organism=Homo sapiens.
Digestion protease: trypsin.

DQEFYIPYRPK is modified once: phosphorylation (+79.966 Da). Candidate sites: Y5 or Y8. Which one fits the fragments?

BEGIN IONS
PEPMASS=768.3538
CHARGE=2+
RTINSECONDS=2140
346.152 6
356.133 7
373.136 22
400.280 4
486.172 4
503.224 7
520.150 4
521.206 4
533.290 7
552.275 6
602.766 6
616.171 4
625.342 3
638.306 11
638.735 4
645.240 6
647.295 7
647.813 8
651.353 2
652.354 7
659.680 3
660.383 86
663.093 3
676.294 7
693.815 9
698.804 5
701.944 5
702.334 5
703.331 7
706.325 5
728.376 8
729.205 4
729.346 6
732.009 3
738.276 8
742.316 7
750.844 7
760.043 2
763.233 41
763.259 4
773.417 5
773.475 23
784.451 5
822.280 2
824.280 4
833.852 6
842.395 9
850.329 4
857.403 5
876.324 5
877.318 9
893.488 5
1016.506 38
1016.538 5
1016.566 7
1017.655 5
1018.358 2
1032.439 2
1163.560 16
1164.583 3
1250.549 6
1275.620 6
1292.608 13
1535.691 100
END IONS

Putting the modification on Y5 matches y5+ at 660.383, b5+ at 763.233 and y6+ at 773.475; putting it on Y8 does not. Position of the modification: Y5. Written out: DQEFY[+79.9663]IPYRPK.

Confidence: very high, 99%
Identified fragments:
ion	m/z
y5+	660.383
y6+	773.475
y7+	1016.506
y8+	1163.560
y9+	1292.608
b3+	373.136
b5+	763.233
b6+	876.324
y9-NH3++	638.306
y10-NH3++	702.334
precursor+	1535.691
internal EFY[+79.9663]	520.150